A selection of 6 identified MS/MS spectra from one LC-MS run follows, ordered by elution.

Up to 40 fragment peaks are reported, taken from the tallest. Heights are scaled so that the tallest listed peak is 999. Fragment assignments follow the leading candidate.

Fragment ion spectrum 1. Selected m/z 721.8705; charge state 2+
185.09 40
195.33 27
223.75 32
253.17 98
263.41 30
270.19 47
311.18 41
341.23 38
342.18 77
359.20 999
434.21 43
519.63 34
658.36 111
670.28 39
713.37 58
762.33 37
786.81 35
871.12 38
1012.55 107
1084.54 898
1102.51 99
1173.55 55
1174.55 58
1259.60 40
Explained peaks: 359.20 y3, 762.33 y8, 1102.51 y12, 1173.55 y13, 270.19 b2, 341.23 b3, 1084.54 b12, 342.18 y3-NH3, 253.17 b2-NH3, 185.09 int PS, 1174.55 y13 M+1
Hits:
1. LRAPGSVGGSSDPSR [good]
Mods: none; Monoisotopic mass: 1441.7274 Da; Error: -0.6 ppm; Cleavages seen: 4 of 14; Species: Chlorobaculum tepidum; Neutral mass: 1441.726 Da

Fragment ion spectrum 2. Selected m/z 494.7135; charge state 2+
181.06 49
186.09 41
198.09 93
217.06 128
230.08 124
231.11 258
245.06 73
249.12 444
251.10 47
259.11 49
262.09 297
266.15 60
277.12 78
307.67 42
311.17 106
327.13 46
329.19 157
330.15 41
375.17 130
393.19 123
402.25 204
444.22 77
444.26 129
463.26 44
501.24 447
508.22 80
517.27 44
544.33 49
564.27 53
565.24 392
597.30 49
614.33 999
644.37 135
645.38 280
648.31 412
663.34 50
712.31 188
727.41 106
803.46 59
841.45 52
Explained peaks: 393.19 y3, 508.22 y4, 565.24 y5, 712.31 y6, 277.12 b2, 329.19 y3-CH4SO, 444.22 y4-CH4SO, 501.24 y5-CH4SO, 648.31 y6-CH4SO, 259.11 b2-H2O, 249.12 a2
Hits:
1. EFFGDAM(ox)R [firm]
Mods: oxidation on M7; Monoisotopic mass: 987.4120 Da; Error: +0.4 ppm; Cleavages seen: 4 of 7; Species: Chlorobaculum tepidum; Neutral mass: 987.412 Da
Likely interfering peptide: M(ox)NIPDNLR [z=2] - 262.09 b2, 375.17 b3, 402.25 y3, 517.27 y4, 614.33 y5, 727.41 y6, 841.45 y7

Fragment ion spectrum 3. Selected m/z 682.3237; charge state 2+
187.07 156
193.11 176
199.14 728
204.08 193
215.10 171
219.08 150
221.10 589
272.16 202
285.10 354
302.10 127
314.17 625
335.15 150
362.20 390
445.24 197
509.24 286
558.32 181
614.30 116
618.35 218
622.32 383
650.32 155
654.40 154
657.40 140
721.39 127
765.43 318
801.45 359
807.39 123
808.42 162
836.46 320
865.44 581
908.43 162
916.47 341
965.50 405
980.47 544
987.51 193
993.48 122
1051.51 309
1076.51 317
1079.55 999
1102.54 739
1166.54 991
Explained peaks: 618.35 y6, 765.43 y7, 836.46 y8, 965.50 y9, 1079.55 y10, 285.10 b2, 221.10 b2-CH4SO, 335.15 b3-CH4SO, 650.32 prec-CH4SO++
Hits:
1. M(ox)HNEAFSTIAAR [good]
Mods: oxidation on M1; Monoisotopic mass: 1362.6350 Da; Error: -1.6 ppm; Cleavages seen: 5 of 11; Species: Chlorobaculum tepidum; Neutral mass: 1362.633 Da
Likely interfering peptide: VVDADGSVLM(ox)SQK [z=2] - 199.14 b2, 314.17 b3, 362.20 y3, 509.24 y4, 622.32 y5, 721.39 y6, 808.42 y7, 865.44 y8, 980.47 y9, 1051.51 y10, 1166.54 y11

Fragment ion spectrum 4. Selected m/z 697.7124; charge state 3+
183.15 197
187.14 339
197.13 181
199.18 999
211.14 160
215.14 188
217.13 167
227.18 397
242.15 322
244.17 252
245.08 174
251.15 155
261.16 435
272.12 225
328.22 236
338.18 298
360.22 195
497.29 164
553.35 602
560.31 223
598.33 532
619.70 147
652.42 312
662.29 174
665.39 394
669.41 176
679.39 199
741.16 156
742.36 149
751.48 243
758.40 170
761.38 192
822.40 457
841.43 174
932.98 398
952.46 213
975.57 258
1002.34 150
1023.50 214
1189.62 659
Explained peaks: 261.16 y2, 360.22 y3, 560.31 y5, 1189.62 y11, 932.98 y17++, 227.18 b2, 328.22 b3, 199.18 a2, 242.15 int AVA
Hits:
1. IITLEM(ox)GKPFSQAVAEVNK [good]
Mods: oxidation on M6; Monoisotopic mass: 2090.1082 Da; Error: +3.4 ppm; Cleavages seen: 6 of 18; Species: Chlorobaculum tepidum; Neutral mass: 2090.115 Da

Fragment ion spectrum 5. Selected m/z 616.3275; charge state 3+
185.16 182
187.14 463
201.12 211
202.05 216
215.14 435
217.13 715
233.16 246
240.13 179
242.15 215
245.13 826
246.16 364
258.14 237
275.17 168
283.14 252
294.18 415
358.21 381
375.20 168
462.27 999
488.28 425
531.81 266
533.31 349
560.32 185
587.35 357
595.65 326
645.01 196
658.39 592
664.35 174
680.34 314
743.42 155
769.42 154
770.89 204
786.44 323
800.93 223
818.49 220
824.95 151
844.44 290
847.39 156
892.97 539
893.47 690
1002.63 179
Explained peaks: 246.16 y2, 375.20 y3, 488.28 y4, 587.35 y5, 294.18 y5++, 658.39 y6, 786.44 y7, 847.39 b8, 680.34 b13++, 769.42 y7-NH3
Hits:
1. GAANFEKETLQAVIEAR [good]
Mods: none; Monoisotopic mass: 1845.9585 Da; Error: +1.2 ppm; Cleavages seen: 7 of 16; Species: Chlorobaculum tepidum; Neutral mass: 1845.961 Da

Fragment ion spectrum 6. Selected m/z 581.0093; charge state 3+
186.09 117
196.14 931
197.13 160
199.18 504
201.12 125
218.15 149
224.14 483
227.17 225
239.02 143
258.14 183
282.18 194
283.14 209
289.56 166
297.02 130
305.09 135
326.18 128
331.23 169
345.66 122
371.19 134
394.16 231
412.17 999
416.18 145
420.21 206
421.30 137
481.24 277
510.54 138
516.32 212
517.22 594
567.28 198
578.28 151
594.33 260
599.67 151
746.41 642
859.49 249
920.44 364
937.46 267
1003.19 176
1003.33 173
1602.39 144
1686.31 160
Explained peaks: 218.15 y2, 331.23 y3, 516.32 y5, 746.41 y7, 859.49 y8, 227.17 b2, 201.12 y2-NH3, 199.18 a2, 371.19 int DAAI, 416.18 int TEAN
Hits:
1. LIVSIVDAAITEANIAK [good]
Mods: none; Monoisotopic mass: 1740.0033 Da; Error: +1.6 ppm; Cleavages seen: 6 of 16; Species: Chlorobaculum tepidum; Neutral mass: 1740.006 Da

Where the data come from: Sample origin: Chlorobaculum tepidum TLS. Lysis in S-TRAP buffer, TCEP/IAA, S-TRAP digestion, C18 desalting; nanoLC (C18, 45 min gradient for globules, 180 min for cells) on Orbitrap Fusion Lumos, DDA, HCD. Sample details: material: whole cell lysate; time: 40 hours post incubation. Enzyme used for proteolysis: trypsin. The spectra were recorded with HCD fragmentation.